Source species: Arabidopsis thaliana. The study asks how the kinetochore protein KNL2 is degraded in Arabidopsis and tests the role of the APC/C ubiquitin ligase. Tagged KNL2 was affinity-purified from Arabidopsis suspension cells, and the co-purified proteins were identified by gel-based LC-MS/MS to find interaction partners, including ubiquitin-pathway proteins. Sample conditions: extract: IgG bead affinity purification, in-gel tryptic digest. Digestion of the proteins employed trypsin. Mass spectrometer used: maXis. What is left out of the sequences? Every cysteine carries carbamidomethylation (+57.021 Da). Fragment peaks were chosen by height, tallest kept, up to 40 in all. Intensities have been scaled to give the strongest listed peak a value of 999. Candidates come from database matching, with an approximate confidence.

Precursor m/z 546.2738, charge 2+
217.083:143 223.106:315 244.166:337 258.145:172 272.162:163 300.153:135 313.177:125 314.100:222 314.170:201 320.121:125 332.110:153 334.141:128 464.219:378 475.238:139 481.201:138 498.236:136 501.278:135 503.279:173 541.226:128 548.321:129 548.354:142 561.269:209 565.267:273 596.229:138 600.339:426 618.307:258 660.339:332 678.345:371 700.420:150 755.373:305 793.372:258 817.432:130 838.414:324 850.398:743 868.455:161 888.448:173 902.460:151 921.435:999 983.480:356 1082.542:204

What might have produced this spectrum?
GLAGDITGMEK [99%]

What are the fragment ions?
{"y2-H2O": 258.145, "internal ITG": 272.162, "y4": 464.219, "y5": 565.267, "y6-H2O": 660.339, "y6": 678.345, "y7": 793.372, "y8": 850.398, "y9": 921.435}

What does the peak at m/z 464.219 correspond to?
m/z 464.219 is identified as y4, representing the last 4 residues (GMEK), charge 1+.

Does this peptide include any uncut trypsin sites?
No, none.